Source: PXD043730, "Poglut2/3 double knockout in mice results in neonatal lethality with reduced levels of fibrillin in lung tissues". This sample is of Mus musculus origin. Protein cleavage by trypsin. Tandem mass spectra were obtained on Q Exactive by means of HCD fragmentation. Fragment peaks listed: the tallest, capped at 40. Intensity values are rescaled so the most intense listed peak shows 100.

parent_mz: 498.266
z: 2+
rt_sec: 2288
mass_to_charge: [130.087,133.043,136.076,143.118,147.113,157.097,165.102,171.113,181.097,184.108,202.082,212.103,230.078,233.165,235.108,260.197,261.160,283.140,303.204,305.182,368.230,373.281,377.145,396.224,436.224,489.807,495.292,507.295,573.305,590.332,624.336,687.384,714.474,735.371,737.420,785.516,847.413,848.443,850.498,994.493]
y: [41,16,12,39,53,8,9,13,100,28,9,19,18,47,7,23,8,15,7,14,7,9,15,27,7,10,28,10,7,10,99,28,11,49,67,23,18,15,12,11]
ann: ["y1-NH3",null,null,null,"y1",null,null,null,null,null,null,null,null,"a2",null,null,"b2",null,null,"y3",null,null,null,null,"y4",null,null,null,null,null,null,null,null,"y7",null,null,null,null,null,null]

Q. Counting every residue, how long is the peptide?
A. 9 amino acid residues.

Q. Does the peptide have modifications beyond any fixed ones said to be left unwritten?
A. Nope.

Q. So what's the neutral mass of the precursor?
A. 994.517 Da, from (m/z − 1.00728) × 2.

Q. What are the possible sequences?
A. FLGLEMTGK
Estimated probability: 99%

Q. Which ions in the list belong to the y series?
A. y1, y3, y4 and y7.

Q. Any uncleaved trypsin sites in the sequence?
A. It has none.